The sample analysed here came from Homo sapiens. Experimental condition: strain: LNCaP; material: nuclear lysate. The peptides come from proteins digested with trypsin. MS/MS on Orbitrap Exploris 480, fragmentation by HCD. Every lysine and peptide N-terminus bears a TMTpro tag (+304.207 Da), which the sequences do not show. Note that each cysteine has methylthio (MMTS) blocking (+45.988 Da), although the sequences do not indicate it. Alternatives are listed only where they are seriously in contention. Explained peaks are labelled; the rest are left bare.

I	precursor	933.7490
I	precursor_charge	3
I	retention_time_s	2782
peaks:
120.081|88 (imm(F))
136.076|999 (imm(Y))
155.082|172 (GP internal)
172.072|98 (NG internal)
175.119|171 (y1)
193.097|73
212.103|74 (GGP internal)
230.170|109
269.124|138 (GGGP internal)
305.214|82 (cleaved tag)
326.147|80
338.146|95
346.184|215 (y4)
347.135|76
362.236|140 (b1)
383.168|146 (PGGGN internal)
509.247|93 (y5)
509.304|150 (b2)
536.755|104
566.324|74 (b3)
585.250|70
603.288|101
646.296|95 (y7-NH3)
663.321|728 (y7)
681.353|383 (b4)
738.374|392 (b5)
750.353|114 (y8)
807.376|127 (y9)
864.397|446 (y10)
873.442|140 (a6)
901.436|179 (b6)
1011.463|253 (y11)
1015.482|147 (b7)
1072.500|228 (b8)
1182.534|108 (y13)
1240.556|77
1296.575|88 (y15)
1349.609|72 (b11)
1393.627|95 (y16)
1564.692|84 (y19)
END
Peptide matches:
1. GFGDGYNGYGGGPGGGNFGGSPGYGGGR (confident)
Formula: C116[13C]7H168N34[15N]2O40
Calculated monoisotopic mass: 2798.2394 Da
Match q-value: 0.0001
From protein: Heterogeneous nuclear ribonucleoproteins A2/B1 (HNRNPA2B1, P22626)
Location: 239-266
Order not fixed by the main ion series: G16-N17, P22-G23